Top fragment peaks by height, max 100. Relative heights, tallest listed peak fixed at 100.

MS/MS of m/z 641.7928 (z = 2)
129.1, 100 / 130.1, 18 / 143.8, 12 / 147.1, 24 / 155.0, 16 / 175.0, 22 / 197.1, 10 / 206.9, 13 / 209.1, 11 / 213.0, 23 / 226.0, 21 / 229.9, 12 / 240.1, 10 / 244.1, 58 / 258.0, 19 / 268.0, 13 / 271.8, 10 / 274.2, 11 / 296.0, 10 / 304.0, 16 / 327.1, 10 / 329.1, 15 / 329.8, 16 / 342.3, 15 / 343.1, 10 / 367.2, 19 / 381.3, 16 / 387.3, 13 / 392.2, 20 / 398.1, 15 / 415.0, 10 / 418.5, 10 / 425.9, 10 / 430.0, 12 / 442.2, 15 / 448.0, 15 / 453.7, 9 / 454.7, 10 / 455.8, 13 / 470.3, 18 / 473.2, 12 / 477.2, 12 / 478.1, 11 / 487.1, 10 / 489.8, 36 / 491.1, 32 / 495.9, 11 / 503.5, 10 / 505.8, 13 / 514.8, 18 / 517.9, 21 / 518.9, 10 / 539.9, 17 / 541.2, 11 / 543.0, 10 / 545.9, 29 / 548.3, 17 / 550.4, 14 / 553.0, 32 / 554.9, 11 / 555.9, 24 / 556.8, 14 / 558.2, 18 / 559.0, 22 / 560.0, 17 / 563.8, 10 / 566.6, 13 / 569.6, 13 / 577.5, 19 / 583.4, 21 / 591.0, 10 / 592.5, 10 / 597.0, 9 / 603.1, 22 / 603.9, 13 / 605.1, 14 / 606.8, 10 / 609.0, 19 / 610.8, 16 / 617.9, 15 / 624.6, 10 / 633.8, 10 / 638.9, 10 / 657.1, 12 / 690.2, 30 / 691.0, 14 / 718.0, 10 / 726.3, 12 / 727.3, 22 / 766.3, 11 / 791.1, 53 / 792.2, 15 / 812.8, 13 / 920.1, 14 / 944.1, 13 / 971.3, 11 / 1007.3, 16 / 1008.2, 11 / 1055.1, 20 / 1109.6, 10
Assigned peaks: 791.1 is y7; 489.8 is y4; 690.2 is y6; 147.1 is a2; 603.1 is y5; 175.0 is y1 or b2; 258.0 is b3-H2O; 1007.3 is y9; 304.0 is y2; 792.2 is y7+i; 691.0 is y6+i; 1008.2 is y9+i
Peptide candidates:
1. SSTSETSLGEER, probability 0.99
Modified residues: none
Elemental formula: C49H83N15O25
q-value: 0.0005
Source protein: WD repeat-containing protein 81 (WDR81, Q562E7)
Residues: 1112-1123
Organism: Homo sapiens
Precursor neutral mass: 1281.571 Da
Stretches of unproven order: S1-T3, S4-E5, G9-E10, E11-R12

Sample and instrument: The sample material stems from Homo sapiens. Sample conditions: run type: fraction series; material: subcutaneous adipose tissue; fraction: gel slice 1. Enzyme used for proteolysis: trypsin. The spectra were recorded on Orbitrap Fusion Lumos. MS2 resolution: low (0.5 m/z tolerance).